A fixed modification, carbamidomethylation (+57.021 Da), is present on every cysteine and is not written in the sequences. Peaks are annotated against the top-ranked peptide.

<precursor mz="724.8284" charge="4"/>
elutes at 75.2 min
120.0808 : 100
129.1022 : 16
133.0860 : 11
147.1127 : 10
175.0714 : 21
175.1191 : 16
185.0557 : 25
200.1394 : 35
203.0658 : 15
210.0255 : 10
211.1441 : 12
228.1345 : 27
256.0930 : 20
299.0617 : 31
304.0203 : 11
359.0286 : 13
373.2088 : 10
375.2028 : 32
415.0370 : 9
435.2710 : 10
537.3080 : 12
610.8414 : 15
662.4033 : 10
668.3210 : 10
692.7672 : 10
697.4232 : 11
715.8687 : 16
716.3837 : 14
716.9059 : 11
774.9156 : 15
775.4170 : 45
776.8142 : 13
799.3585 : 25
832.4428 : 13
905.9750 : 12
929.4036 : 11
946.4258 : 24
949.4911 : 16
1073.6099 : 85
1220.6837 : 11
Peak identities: {"y1": 175.1191, "y3": 435.2710, "b2": 203.0658, "b8": 799.3585, "b9": 946.4258, "b2-H2O": 185.0557, "b9-NH3": 929.4036, "a2": 175.0714, "immonium F": 120.0808}
Plausible peptides:
#1 DSENKGPAFVNPLIPESPEEEELFR + an iron(III) ion in place of three protons (+52.911 Da) (site open), probability 0.40

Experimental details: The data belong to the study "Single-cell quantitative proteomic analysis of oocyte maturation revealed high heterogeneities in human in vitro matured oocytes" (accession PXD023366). The sample under study is from Homo sapiens. Conditions of this sample: material: oocyte (single cell); time: metaphase II; treatment: in vivo maturation. Digestion: trypsin. Fragmentation by HCD; spectra measured on Q Exactive HF.